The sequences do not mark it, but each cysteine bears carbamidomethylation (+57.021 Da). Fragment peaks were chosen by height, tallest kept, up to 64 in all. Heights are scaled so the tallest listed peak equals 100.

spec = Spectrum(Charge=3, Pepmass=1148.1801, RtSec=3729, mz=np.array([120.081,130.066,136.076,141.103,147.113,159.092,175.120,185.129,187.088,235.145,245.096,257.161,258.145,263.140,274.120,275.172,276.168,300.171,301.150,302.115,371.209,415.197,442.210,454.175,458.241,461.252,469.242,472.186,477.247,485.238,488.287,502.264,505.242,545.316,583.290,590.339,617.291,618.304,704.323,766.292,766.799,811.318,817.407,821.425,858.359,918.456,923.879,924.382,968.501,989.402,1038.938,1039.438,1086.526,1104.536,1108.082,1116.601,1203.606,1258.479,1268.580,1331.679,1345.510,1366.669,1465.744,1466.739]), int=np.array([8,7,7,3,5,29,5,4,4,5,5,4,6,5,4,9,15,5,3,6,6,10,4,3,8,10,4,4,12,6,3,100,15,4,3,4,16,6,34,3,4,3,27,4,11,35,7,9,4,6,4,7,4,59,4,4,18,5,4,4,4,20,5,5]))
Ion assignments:
- 175.120: y1
- 276.168: y2
- 502.264: y4
- 617.291: y5
- 704.323: y6
- 817.407: y7
- 918.456: y8
- 1104.536: y9
- 1203.606: y10
- 1366.669: y11
- 1465.744: y12
- 185.129: b2
- 371.209: b3
- 458.241: b4
- 1268.580: b11
- 858.359: b16^2+
- 923.879: b17^2+
- 989.402: b18^2+
- 1038.938: b19^2+
- 485.238: y4-17
- 1086.526: y9-18
- 235.145: int. VY-28
- 263.140: int. VY
- 274.120: int. WS
- 442.210: int. AWSP
- 120.081: imm. F
- 136.076: imm. Y
- 159.092: imm. W
- 924.382: b17^2+ M+1
- 1039.438: b19^2+ M+1
- 1466.739: y12 M+1
Top candidate: LAWSPDNEHFASGGMDMMVYVWTLSDPETR - 99%
Elemental formula: C152H220N38O48S3
Error: +2.3 ppm
Matched intensity: 73%
Bond coverage: 17 of 29
Neutral mass: 3441.518 Da
Order taken from the database: L1-A2, P5-A11, S12-D16, P27-E28

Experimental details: The biological material was derived from Homo sapiens. The method of fragmentation was HCD.